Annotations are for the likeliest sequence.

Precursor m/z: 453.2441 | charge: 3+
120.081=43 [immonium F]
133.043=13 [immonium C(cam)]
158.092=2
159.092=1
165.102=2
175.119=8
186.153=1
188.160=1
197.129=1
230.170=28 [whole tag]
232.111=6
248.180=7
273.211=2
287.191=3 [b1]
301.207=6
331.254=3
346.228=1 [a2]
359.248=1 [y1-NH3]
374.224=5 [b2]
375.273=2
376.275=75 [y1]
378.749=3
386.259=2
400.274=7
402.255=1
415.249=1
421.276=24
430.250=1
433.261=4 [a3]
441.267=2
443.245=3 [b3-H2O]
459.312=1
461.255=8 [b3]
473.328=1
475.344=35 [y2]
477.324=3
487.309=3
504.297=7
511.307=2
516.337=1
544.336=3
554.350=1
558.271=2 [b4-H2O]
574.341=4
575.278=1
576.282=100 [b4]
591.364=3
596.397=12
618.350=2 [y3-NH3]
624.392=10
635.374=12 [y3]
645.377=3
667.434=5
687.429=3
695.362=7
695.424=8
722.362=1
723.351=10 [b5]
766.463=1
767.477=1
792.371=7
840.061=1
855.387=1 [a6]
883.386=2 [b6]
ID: [TMT6plex]-GSSDFC[Carbamidomethyl]VK[TMT6plex]
Match confidence: secure, 99%
Mods: a TMT 6/10/11-plex tag on the N-terminus, carbamidomethylation on C6 and a TMT 6/10/11-plex tag on K8
Formula: C53[13C]8H98N12[15N]2O18S
Mass error: -0.6 ppm
Matched intensity: 66%
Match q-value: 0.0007
Protein's organism: Homo sapiens
Observed mass: 1356.710 Da
Residues whose order the peaks leave open: none

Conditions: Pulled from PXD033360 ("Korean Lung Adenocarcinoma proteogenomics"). Derived from Homo sapiens. Sample details: material: lung tissue; clinical group: never-smoker lung adenocarcinoma without EGFR or ALK alteration; extract: tryptic peptides, high-pH reversed-phase fraction, global proteome; fraction: 18. Cleavage enzyme: trypsin. Mass spectrometer Q Exactive, fragmentation HCD.